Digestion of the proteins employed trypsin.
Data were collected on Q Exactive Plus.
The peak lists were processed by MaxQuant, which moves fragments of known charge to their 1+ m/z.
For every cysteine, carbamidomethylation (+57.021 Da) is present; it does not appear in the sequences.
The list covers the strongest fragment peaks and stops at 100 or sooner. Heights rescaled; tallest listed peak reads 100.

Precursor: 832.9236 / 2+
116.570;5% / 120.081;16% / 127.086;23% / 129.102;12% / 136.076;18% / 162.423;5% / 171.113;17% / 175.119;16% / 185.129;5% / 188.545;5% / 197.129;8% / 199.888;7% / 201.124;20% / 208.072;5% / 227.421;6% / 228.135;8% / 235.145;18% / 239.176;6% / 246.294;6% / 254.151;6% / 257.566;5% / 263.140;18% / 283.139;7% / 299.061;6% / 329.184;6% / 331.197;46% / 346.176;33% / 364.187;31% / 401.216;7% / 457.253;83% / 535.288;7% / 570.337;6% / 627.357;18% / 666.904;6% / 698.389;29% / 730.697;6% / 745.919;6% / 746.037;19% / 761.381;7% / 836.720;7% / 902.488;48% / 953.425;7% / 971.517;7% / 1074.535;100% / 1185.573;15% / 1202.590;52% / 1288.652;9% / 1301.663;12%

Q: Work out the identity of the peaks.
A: 175.119 -> y(1); 457.253 -> y(4); 570.337 -> y(5); 627.357 -> y(6); 698.389 -> y(7); 902.488 -> y(9); 1074.535 -> y(11); 1202.590 -> y(12); 1301.663 -> y(13); 263.140 -> b(2); 364.187 -> b(3); 1185.573 -> y(12)-NH3; 346.176 -> b(3)-H2O; 235.145 -> a(2); 171.113 -> internal-GL; 201.124 -> internal-TV; 228.135 -> internal-VQ; 283.139 -> internal-PGQ; 329.184 -> internal-TVQ; 120.081 -> imm F; 136.076 -> imm Y

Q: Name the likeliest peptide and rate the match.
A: VYTVQGDGFAGLPGQR
Estimated probability: 0.99

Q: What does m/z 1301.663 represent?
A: What appears at m/z 1301.663 is y(13), namely the last 13 residues (VQGDGFAGLPGQR), charge 1+.

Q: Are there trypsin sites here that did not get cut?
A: Count: 0.

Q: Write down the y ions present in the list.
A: y1, y4, y5, y6, y7, y9, y11, y12 and y13.

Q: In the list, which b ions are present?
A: b2 and b3.